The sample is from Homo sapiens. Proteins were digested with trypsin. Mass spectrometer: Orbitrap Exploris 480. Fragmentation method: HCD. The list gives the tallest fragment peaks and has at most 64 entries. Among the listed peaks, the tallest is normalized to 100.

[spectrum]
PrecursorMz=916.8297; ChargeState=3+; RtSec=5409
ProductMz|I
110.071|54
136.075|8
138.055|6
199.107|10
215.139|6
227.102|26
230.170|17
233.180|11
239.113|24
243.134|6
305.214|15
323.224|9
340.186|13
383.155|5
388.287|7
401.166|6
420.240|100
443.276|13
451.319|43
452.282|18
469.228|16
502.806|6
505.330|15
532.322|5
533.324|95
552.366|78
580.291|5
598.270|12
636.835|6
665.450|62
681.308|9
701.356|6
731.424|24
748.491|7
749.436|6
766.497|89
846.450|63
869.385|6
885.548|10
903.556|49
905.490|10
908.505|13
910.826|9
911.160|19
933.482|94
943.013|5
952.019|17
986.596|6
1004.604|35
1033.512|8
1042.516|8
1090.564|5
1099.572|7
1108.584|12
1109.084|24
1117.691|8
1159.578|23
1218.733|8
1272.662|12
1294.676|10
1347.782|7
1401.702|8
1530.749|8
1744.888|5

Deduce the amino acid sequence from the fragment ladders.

From precursor m/z 916.8297 and charge 3+, the neutral mass comes to 2747.467 Da.

y series, C-terminal residue first, counted from water plus a proton (19.018):
y1 451.319: +432.301 = K(+304.21)
y2 552.366: +101.047 = T
y3 665.450: +113.084 = L/I
y4 766.497: +101.047 = T
y5 903.556: +137.059 = H
y6 1004.604: +101.048 = T
y7 1117.691: +113.087 = L/I
y8 1218.733: +101.042 = T
y9 1347.782: +129.049 = E
Step from the last y ion to MH+: 1400.69 = a stretch of undetermined residues

Reading the b ions from the N-terminus, with a proton (1.007) as the start:
b1 420.240: +419.233 = D with the terminal +304.21
b2 533.324: +113.084 = L/I
b4 731.424: +198.100 = a gap that could be P + T
b5 846.450: +115.026 = a mass that would fit D
b6 933.482: +87.032 = S
b8 1159.578: +226.096 = a gap that could be E + P
b9 1272.662: +113.084 = L/I
b10 1401.702: +129.040 = E
b11 1530.749: +129.047 = E
b13 1744.888: +214.139 = a gap that could be L/I + T

These singly charged ions give only part of the sequence: (+304.21)-DL<gap 198.100><gap 115.026>S<gap 226.096>LEETLTHTLTK(+304.21). L = Leu or Ile.

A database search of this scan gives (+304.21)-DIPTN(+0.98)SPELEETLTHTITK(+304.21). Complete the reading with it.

198.100 = PT (calculated 198.100)
115.026 = N(+0.98) (calculated 115.027)
226.096 = PE (calculated 226.095)
Total: 2747.473 Da calculated, 2747.467 Da from the precursor.

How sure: secure
Ion assignments:
110.07,H immonium
199.11,PT internal
215.14,TL internal
227.10,PE internal
239.11,TH internal
243.13,EL internal
305.21,intact tag
340.19,PEL internal
401.17,PTN(+0.98)S internal
420.24,b1
443.28,y5-H2O^2
451.32,y1
452.28,y5^2
469.23,PELE internal
502.81,y6^2
505.33,a2
533.32,b2
552.37,y2
598.27,PELEE internal
665.45,y3
731.42,b4
748.49,y4-H2O
766.50,y4
846.45,b5
885.55,y5-H2O
903.56,y5
905.49,a6
908.51,y13^2
910.83,p-H2O^3
911.16,p-NH3^3
933.48,b6
943.01,y14-H2O^2
952.02,y14^2
986.60,y6-H2O
1004.60,y6
1033.51,b16-H2O^2
1042.52,b16^2
1099.57,y17-H2O^2
1108.58,y17^2
1109.08,y17^2 M+1
1117.69,y7
1159.58,b8
1218.73,y8
1272.66,b9
1347.78,y9
1401.70,b10
1530.75,b11
1744.89,b13